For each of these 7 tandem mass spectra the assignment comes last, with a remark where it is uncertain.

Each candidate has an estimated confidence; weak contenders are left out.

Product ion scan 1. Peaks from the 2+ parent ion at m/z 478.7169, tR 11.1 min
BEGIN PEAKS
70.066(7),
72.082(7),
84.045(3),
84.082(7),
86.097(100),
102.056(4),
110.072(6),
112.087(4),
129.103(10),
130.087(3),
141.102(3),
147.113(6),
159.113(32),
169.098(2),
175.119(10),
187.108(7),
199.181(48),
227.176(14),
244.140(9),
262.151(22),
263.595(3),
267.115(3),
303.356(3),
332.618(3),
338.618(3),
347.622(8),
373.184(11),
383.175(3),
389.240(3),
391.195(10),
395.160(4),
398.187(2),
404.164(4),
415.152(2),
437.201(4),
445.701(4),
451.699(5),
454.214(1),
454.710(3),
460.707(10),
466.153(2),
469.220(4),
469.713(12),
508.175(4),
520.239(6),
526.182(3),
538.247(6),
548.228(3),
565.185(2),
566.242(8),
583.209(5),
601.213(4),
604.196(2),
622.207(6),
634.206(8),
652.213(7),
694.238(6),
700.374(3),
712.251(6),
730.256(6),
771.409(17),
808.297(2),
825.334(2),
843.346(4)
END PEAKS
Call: LLEGEESR + an aluminium ion in place of three protons (+23.958 Da) (site open) - 90%
What each peak is:
Imm-E-H2O	84.045
Imm-L/I	86.097
Imm-E	102.056
Imm-R-NH3	112.087
y(1)	175.119
a(2)	199.181
b(2)	227.176
y(2)-H2O	244.140
y(2)	262.151
y(3)-H2O	373.184
y(3)	391.195
b(4)	437.201
precursor-H2O++	469.713
y(4)	520.239
a(5)	538.247
b(5)-H2O	548.228
b(5)	566.242
y(6)-H2O	712.251
y(6)	730.256
y(7)-H2O	825.334
y(7)	843.346

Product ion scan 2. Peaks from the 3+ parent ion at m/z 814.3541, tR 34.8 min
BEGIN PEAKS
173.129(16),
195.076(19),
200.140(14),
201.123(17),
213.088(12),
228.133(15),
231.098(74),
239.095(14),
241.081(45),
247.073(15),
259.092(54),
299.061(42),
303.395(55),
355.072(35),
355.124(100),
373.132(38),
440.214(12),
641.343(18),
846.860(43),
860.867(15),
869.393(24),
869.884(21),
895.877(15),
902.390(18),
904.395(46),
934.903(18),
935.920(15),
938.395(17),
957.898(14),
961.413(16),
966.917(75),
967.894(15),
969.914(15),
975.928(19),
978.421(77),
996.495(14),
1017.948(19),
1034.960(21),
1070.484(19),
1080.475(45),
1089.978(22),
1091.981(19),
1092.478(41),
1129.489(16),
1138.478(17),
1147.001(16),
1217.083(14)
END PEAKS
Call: EENLSMHQMLDQTLLELNNM + a calcium ion in place of two protons (+37.947 Da) (site open) - 40%
What each peak is:
LS-CO internal	173.129
NL-CO internal	200.140
LS internal	201.123
NL internal	228.133
a(2)	231.098
b(2)-H2O	241.081
y(2)-NH3	247.073
b(2)	259.092
b(3)-H2O	355.124
b(3)	373.132
y(14)-NH3++	860.867
y(14)++	869.393
b(15)-H2O++	902.390
y(15)++	934.903
b(16)-H2O++	966.917
y(16)-NH3++	969.914
y(16)++	978.421
y(17)++	1034.960
b(18)-H2O++	1080.475
y(18)++	1091.981
y(18)++ M+1	1092.478

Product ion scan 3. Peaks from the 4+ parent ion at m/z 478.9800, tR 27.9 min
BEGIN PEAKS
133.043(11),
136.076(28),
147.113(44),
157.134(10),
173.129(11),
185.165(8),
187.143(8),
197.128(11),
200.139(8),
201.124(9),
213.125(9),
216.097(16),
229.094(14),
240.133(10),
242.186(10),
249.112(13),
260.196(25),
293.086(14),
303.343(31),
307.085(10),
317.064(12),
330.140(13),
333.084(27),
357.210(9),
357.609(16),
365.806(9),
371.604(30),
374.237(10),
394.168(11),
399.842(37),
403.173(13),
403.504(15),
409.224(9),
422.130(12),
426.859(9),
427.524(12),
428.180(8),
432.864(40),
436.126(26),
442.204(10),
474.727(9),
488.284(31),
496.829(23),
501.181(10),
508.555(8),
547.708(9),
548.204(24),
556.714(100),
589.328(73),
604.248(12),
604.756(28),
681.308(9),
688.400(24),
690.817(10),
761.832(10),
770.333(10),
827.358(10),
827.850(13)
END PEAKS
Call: C[Carbamidomethyl]GDLEEELKIVTNNLK and a calcium ion in place of two protons (+37.947 Da), position not fixed by the fragments - 90%
Protein: Tropomyosin beta chain (TPM2, P07951)
What each peak is:
a(1)	133.043
y(1)	147.113
VT-CO internal	173.129
VT internal	201.124
TN internal	216.097
NN internal	229.094
y(2)-H2O	242.186
y(2)	260.196
TNN internal	330.140
b(3)	333.084
y(3)-NH3	357.210
y(3)	374.237
precursor-NH3++++	474.727
y(4)	488.284
b(9)-H2O++	547.708
b(9)-NH3++	548.204
b(9)++	556.714
y(5)	589.328
b(10)-H2O++	604.248
b(10)-NH3++	604.756
y(6)	688.400
b(13)-NH3++	761.832
b(13)++	770.333
b(14)++	827.358

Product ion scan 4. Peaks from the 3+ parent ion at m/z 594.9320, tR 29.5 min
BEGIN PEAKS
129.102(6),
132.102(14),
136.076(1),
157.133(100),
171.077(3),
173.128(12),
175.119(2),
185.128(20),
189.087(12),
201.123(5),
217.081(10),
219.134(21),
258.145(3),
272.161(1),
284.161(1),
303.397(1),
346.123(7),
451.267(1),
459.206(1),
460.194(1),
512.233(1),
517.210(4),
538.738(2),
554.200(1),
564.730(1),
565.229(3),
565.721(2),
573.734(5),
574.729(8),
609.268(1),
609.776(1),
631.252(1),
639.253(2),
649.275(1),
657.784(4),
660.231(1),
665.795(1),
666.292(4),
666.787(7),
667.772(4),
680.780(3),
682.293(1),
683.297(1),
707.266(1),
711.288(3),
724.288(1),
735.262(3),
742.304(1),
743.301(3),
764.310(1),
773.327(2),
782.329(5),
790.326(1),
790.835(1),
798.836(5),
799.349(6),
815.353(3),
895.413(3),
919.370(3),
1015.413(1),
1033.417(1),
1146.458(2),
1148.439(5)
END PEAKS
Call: AISEELDHALNDMTSI with an aluminium ion in place of three protons (+23.958 Da); the site is not settled - 90%
What each peak is:
y(1)	132.102
a(2)	157.133
TS-H2O internal	171.077
b(2)	185.128
TS internal	189.087
y(2)-H2O	201.123
y(2)	219.134
b(3)	272.161
b(8)++	460.194
b(5)	554.200
b(11)++	609.268
b(6)-H2O	649.275
b(12)-H2O++	657.784
b(12)++	666.787
b(7)-H2O	764.310
y(14)-H2O++	790.835
b(8)	919.370

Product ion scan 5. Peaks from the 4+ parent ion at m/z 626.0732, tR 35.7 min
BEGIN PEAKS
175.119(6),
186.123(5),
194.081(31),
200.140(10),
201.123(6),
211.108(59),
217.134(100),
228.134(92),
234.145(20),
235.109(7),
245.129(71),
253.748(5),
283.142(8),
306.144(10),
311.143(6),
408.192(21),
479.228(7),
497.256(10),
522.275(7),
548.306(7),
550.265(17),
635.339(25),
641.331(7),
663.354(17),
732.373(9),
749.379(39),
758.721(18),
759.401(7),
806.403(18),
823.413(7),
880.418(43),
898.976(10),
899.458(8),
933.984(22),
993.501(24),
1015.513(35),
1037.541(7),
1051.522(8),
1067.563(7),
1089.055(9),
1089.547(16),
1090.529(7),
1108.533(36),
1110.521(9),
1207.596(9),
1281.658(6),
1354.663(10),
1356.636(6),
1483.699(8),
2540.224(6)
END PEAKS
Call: VQPFYAALKEFVDLMNSK[Carbamidomethyl]ESK - 55%; or VQPFYAALKEFVDLMNSKE[Carbamidomethyl]SK - 20%
The peaks do not settle the modification site.
What each peak is (best match):
a(2)	200.140
b(2)-NH3	211.108
PF-CO internal	217.134
b(2)	228.134
y(2)	234.145
YA internal	235.109
PF internal	245.129
YAA internal	306.144
PFY internal	408.192
PFYA internal	479.228
y(8)++	497.256
y(4)	548.306
PFYAA internal	550.265
y(5)	635.339
PFYAAL internal	663.354
y(6)	749.379
y(19)+++	758.721
y(13)++	806.403
y(7)	880.418
b(16)++	933.984
y(8)	993.501
y(17)++	1015.513
y(18)++	1089.055
y(18)++ M+1	1089.547
y(9)-H2O	1090.529
y(9)	1108.533
y(10)	1207.596
y(11)	1354.663
y(12)	1483.699

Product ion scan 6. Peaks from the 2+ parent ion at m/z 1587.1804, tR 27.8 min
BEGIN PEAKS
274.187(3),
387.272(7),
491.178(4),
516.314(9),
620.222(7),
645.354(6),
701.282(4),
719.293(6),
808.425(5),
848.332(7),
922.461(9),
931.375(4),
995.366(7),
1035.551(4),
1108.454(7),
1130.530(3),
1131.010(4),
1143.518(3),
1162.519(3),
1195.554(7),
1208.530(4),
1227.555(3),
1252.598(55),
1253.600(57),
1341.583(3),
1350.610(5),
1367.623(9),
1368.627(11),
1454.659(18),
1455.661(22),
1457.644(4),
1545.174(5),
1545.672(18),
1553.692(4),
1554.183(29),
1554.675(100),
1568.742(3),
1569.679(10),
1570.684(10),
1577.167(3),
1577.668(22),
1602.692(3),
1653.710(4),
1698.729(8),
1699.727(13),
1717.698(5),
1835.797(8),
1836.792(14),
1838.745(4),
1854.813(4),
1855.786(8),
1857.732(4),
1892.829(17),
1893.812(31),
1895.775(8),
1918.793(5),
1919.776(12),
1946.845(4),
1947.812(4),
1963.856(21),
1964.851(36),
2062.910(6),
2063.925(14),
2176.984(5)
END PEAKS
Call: MTEEEVEM[Oxidation]LVAGHEDS[Formyl]NGC[Carbamidomethyl]INYEAFVR - 35%
What each peak is:
y(2)	274.187
b(4)	491.178
b(5)	620.222
b(6)-H2O	701.282
b(6)	719.293
b(7)	848.332
b(8)-CH4SO	931.375
b(8)	995.366
b(9)	1108.454
b(10)-CH4SO	1143.518
y(12)	1457.644
y(13)-H2O	1554.675
y(16)	1895.775

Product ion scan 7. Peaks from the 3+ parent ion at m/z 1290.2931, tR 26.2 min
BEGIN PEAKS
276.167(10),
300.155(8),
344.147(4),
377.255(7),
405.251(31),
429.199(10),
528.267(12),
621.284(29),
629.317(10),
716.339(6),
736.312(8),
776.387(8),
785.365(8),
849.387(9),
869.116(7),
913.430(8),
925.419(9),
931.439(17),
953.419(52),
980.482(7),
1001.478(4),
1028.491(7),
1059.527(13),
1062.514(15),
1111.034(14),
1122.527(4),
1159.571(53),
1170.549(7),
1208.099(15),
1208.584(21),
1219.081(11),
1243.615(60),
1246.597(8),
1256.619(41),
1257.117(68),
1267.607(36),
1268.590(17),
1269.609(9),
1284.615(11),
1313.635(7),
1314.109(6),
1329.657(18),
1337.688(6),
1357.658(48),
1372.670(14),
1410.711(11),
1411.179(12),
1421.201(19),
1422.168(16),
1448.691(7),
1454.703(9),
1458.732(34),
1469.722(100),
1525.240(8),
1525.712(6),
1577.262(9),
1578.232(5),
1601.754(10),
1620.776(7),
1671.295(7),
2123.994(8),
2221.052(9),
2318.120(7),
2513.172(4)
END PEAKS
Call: no peptide assigned

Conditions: The sample was obtained from Homo sapiens. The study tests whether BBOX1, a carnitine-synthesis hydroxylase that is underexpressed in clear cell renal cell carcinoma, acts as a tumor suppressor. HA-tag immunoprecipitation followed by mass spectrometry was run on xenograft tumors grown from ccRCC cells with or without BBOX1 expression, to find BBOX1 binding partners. Experimental condition: material: cell-derived xenograft tumor; extract: HA-agarose immunoprecipitate, tryptic digest. Protease for the digest: trypsin. Instrument = Q Exactive HF; fragmentation = HCD.